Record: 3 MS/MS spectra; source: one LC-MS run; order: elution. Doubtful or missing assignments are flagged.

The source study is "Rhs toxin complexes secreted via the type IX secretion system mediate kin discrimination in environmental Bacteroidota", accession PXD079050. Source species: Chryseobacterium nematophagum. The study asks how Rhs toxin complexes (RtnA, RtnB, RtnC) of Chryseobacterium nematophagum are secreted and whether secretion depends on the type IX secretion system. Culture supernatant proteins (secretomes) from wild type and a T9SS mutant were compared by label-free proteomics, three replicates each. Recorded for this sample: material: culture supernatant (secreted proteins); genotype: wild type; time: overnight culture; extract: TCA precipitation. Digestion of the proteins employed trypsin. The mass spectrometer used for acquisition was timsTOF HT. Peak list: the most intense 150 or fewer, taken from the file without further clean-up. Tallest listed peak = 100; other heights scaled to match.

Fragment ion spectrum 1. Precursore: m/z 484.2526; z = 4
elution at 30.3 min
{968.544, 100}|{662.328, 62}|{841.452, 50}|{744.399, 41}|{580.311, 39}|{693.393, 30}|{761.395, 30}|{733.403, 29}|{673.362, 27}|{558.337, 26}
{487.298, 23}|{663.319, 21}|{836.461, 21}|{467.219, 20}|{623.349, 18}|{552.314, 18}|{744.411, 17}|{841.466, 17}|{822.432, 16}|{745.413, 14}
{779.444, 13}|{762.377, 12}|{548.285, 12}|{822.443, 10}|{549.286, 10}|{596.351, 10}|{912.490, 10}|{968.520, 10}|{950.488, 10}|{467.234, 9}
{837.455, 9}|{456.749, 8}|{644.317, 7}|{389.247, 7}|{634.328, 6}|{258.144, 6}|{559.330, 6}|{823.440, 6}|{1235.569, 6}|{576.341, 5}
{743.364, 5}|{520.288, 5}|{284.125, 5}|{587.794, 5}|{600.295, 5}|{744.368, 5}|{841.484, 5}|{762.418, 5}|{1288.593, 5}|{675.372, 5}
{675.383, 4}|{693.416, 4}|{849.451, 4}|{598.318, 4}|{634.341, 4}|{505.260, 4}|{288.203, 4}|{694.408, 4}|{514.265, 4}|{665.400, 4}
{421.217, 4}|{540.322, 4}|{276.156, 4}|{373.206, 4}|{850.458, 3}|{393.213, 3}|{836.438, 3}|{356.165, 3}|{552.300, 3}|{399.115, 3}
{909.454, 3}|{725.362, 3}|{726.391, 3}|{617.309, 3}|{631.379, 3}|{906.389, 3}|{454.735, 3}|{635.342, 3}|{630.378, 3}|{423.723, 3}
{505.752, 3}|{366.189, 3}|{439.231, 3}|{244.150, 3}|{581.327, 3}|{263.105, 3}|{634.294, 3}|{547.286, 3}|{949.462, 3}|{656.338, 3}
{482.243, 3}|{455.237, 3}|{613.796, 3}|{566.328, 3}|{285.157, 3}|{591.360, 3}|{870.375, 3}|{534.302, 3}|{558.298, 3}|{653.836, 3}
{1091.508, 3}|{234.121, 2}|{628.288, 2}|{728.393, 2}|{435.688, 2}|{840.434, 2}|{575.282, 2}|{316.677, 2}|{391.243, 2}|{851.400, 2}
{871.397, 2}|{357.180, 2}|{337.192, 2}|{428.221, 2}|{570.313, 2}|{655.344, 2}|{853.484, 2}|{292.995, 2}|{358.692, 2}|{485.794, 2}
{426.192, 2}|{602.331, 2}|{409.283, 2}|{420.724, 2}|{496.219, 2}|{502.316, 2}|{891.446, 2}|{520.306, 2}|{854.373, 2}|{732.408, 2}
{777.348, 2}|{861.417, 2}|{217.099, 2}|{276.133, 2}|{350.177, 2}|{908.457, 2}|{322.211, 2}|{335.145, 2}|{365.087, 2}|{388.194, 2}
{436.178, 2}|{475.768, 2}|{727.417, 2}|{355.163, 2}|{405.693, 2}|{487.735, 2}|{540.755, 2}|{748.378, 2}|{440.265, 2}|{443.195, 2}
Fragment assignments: 244.15 (y4²⁺) | 284.13 (PAD internal) | 355.16 (APAD internal) | 391.24 (a3) | 454.74 (b7²⁺) | 455.24 (b7²⁺ iso1) | 456.75 (y9²⁺) | 487.30 (y4) | 505.26 (y10-NH3²⁺) | 520.29 (a4) | 540.32 (y5-H2O) | 548.29 (b4) | 558.34 (y5) | 634.33 (a5) | 644.32 (b5-H2O) | 655.34 (y6-H2O) | 656.34 (y6-NH3) | 662.33 (b5) | 673.36 (y6) | 726.39 (y7-H2O) | 733.40 (a6) | 744.40 (y7) | 761.40 (b6) | 841.45 (y8) | 891.45 (b7-NH3) | 908.46 (b7) | 909.45 (y16-NH3²⁺) | 912.49 (y9)
Sequences that fit: {"VRYENVFNAPADAPSKR": "very strong"}
Elemental formula: C85H132N26O26 | Precursor error: +0.4 ppm | Taxon: Chryseobacterium nematophagum | Neutral mass: 1932.981 Da
Likely also present: MGGVATIYR (2+, m/z 484.25): 552.31 (y4) | 623.35 (y5) | 779.44 (y7) | 836.46 (y8)

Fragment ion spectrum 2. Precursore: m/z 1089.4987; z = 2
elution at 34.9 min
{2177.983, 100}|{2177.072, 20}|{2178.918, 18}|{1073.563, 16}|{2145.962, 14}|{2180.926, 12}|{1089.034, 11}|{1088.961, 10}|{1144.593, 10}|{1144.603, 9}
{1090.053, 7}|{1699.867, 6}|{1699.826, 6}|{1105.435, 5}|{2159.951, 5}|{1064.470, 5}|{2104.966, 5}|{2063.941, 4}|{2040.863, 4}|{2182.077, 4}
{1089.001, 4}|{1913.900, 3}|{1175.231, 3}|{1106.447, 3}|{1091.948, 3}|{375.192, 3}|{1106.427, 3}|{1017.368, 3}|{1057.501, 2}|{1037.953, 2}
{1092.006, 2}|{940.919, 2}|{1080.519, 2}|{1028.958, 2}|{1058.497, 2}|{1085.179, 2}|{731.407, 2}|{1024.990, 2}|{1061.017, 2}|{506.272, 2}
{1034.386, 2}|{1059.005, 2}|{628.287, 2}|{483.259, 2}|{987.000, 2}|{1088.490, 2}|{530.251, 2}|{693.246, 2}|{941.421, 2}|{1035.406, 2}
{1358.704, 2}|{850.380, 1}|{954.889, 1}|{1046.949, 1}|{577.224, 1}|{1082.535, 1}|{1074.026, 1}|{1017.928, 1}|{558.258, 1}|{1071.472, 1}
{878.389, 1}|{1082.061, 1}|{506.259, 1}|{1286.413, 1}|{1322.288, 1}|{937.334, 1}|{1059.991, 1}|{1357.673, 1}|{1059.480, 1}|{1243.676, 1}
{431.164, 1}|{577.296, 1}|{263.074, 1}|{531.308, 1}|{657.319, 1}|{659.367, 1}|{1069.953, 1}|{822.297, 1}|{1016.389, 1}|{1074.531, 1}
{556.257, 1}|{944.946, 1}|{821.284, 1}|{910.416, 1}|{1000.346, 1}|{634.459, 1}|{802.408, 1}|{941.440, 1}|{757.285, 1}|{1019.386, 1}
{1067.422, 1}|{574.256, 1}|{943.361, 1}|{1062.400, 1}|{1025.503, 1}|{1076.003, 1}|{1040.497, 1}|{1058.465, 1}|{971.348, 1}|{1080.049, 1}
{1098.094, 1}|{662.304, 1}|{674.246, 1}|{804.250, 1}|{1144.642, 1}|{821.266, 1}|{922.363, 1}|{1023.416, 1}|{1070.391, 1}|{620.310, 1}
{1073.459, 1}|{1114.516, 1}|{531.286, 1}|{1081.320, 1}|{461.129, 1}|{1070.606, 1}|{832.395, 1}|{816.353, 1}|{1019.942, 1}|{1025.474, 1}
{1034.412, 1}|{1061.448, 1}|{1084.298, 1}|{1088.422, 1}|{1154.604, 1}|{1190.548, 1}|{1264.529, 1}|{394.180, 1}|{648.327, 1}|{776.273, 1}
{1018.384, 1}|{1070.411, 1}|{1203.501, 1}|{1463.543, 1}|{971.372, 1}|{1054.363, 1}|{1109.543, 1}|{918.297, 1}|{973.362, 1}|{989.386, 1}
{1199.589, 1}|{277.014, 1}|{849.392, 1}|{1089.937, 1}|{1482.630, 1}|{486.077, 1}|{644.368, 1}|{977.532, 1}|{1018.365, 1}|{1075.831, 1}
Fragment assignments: 375.19 (y3) | 461.13 (b4-H2O) | 531.29 (y5) | 644.37 (y6) | 731.41 (y7) | 757.29 (b7-CH4SO) | 804.25 (b7-NH3) | 821.28 (b7) | 918.30 (b8-NH3) | 1016.39 (b9-H2O) | 1017.37 (b9-NH3) | 1018.37 (b9-NH3 iso1) | 1024.99 (y20²⁺) | 1034.39 (b9) | 1057.50 (precursor-CH4SO²⁺) | 1073.56 (y11) | 1105.44 (b10) | 1106.45 (b10 iso1) | 1144.59 (y12) | 1243.68 (y13) | 1699.83 (y17) | 2177.98 (precursor)
Sequences that fit: {"EM(ox)SDPNMNVAPGSTSLGVEAR": "weak", "EMSDPNM(ox)NVAPGSTSLGVEAR": "very weak"}
Taxon: Chryseobacterium nematophagum | Neutral mass: 2176.983 Da

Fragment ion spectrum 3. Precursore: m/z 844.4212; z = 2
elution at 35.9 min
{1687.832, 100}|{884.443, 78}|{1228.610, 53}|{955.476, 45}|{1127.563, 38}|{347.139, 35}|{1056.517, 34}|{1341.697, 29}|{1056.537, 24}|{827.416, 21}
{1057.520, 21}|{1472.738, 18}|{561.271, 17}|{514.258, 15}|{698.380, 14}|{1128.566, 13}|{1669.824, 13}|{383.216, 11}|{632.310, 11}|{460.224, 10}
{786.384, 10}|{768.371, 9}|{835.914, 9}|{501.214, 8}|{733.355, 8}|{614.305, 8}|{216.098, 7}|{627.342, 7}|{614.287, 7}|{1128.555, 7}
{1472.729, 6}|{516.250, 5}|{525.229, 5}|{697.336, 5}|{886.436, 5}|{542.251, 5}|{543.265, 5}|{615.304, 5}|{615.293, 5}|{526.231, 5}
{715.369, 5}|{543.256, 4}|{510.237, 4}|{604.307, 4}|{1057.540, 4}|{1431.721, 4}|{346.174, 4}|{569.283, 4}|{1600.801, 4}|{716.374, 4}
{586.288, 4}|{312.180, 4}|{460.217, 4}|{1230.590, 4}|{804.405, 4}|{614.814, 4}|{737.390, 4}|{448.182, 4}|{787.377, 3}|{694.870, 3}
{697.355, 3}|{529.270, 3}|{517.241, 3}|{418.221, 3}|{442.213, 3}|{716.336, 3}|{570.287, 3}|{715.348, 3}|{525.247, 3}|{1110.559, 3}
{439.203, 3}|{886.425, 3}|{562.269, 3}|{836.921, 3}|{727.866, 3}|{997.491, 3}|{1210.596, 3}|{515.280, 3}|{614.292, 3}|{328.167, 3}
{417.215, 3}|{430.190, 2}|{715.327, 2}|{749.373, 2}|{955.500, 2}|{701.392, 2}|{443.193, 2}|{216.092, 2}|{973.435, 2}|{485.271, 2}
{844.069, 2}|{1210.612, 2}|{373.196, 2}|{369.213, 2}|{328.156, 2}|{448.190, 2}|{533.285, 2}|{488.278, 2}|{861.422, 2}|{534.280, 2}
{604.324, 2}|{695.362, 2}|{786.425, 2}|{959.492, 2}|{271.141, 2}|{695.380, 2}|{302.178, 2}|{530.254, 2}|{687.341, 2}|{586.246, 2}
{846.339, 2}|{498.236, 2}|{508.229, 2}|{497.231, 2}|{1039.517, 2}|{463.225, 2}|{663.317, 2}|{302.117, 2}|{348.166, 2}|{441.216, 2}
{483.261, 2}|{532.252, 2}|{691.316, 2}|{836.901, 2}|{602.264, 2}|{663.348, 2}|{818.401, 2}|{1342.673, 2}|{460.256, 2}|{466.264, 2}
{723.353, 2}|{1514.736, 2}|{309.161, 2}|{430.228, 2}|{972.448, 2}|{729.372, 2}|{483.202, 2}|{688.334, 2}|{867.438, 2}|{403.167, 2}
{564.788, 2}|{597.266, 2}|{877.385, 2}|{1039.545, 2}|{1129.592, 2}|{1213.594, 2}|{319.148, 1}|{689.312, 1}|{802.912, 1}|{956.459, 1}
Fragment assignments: 216.10 (b2) | 312.18 (y2) | 319.15 (a3) | 347.14 (b3) | 383.22 (y3) | 417.22 (MLTA internal) | 442.21 (b4-H2O) | 443.19 (b4-NH3) | 460.22 (b4) | 497.23 (y4-NH3) | 514.26 (y4) | 543.27 (b5-H2O) | 561.27 (b5) | 562.27 (b5 iso1) | 614.29 (b6-H2O) | 627.34 (y5) | 632.31 (b6) | 698.38 (y6) | 715.35 (b7-H2O) | 716.34 (b7-NH3) | 727.87 (y14-H2O²⁺) | 733.36 (b7) | 786.38 (b8-H2O) | 787.38 (b8-NH3) | 804.41 (b8) | 827.42 (y7) | 835.91 (precursor-NH3²⁺) | 861.42 (b9) | 884.44 (y8) | 955.48 (y9) | 972.45 (b10-H2O) | 973.44 (b10-NH3) | 1056.52 (y10) | 1057.52 (y10 iso1) | 1127.56 (y11) | 1128.57 (y11 iso1) | 1210.60 (y12-H2O) | 1228.61 (y12) | 1341.70 (y13) | 1472.74 (y14) | 1600.80 (y15) | 1687.83 (precursor)
Sequences that fit: {"SQMLTATAGEAIMAHR": "very strong"}
Elemental formula: C69H118N22O23S2 | Precursor error: +5.7 ppm | Taxon: Chryseobacterium nematophagum | Neutral mass: 1686.828 Da